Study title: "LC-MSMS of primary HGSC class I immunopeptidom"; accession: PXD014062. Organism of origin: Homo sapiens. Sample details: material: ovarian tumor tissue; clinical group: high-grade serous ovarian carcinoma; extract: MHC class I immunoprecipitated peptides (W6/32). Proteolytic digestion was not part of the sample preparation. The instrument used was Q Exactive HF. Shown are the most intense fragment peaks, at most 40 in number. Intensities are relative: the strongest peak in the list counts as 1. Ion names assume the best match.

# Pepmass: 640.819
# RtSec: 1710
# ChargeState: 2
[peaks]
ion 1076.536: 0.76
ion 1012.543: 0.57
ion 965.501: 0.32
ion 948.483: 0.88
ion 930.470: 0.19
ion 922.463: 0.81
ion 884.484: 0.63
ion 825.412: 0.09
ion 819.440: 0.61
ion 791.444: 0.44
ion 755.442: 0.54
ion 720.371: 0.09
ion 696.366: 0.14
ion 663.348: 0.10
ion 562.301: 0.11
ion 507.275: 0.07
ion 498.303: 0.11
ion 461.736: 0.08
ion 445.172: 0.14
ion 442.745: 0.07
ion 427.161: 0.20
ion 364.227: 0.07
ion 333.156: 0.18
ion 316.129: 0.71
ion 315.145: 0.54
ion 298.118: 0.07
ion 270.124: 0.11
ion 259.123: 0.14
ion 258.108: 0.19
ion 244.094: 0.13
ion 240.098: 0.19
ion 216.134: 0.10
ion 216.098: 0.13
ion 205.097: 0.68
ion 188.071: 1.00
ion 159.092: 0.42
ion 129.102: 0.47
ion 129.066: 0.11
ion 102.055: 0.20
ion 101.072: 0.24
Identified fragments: {"y1 +W": 205.10, "y2 +Q": 333.16, "b2 +KS": 216.13, "b5 +KAM(+15.99)": 562.30, "b6 +T": 663.35, "b7 +G": 720.37, "b8 +V": 819.44, "b9 +E": 948.48, "b10 +Q": 1076.54, "y2-H2O": 315.15, "y2-NH3": 316.13, "y3-NH3": 445.17, "b5-CH4SO": 498.30, "b8-CH4SO": 755.44, "b9-CH4SO": 884.48, "b9-H2O": 930.47, "b10-CH4SO": 1012.54, "a8": 791.44, "imm Q": 101.07, "imm E": 102.06, "imm W": 159.09}
Putative IDs:
1) KSKAM(+15.99)TGVEQW, 99%
Mods: oxidation on M5
Molecular formula: C55H89N15O18S
Monoisotopic mass: 1279.6231 Da
Matched intensity: 65%
Bond coverage: 7 of 10
Source protein: T-complex protein 1 subunit gamma (CCT3, P49368)
Neutral mass: 1279.623 Da